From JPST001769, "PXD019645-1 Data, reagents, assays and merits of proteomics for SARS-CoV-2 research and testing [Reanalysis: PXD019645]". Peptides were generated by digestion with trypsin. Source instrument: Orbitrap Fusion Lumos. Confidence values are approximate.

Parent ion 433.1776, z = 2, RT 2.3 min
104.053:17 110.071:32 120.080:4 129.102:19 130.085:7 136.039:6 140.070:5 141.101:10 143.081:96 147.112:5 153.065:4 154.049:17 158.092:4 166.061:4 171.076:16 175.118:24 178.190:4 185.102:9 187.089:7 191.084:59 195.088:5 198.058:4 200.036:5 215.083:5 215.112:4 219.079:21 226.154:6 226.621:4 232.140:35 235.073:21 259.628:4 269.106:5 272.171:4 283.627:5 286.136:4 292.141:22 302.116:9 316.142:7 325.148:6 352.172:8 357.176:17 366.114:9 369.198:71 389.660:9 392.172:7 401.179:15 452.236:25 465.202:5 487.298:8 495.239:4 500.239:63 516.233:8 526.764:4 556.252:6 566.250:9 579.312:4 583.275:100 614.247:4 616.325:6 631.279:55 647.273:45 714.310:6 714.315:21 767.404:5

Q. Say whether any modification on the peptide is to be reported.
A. Yes, it bears oxidation on M1.

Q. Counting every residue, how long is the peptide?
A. Peptide length = 7 residues.

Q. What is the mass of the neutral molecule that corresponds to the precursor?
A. Take the m/z, subtract 1.00728, multiply what remains by 2, and you get 864.341 Da.

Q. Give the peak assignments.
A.
imm. M	104.053
imm. H	110.071
y1-17	158.092
b2-64	171.076
y1	175.118
b2	235.073
b3-64	302.116
y5^2	316.142
y3-17	352.172
b3	366.114
y3	369.198
precursor-64^2	401.179
y4	500.239
y5-17	614.247
y5	631.279

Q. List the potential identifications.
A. M(ox)SMMGHR, 0.85